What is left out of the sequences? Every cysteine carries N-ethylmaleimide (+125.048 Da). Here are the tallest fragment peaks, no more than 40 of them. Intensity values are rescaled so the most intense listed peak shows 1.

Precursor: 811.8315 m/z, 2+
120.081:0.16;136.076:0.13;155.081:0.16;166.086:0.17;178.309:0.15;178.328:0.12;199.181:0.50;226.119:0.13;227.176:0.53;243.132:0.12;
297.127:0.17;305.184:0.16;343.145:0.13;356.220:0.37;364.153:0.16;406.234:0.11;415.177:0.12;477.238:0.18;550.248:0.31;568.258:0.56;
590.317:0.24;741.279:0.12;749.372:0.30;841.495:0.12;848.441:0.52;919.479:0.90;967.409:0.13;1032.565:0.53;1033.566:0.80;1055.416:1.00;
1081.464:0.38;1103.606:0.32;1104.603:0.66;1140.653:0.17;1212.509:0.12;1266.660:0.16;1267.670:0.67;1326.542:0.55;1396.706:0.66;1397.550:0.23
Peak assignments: imm(F) at 120.081; b2 at 155.081; y1 at 166.086; b3 at 226.119; y2 at 297.127; int(PGGM) at 343.145; b7-H2O at 550.248; b7 at 568.258; b12 at 967.409; y12 at 1055.416; b14 at 1081.464; b15 at 1212.509; b17 at 1326.542; y16 at 1397.550
Candidates:
* GPAPGGMPGGGMGGMGGMF, 0.90
Modifications: none
Calculated monoisotopic mass: 1621.6510 Da
Precursor error: -1.5 ppm
Intensity explained: 32%
Observed mass: 1621.648 Da
Stretches of unproven order: G1-P2, P4-M7, P8-M12
Apparently also in the isolation window: LLEYALAVEDVTSAK (2+, m/z 811.44): b2 at 227.176; y3 at 305.184; b3 at 356.220; b5 at 590.317; y7 at 749.372; y8 at 848.441; y9 at 919.479; y10 at 1032.565; y12 at 1266.660

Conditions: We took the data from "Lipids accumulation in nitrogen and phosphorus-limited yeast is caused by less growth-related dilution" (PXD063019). Organisms in this study: Yarrowia lipolytica and Rhodotorula toruloides. Conditions of this sample: strain: IFO0880; material: cells; method: label-free data-dependent acquisition, Orbitrap Fusion Lumos. The protein sample was treated with trypsin for digestion. Fragmentation method: HCD.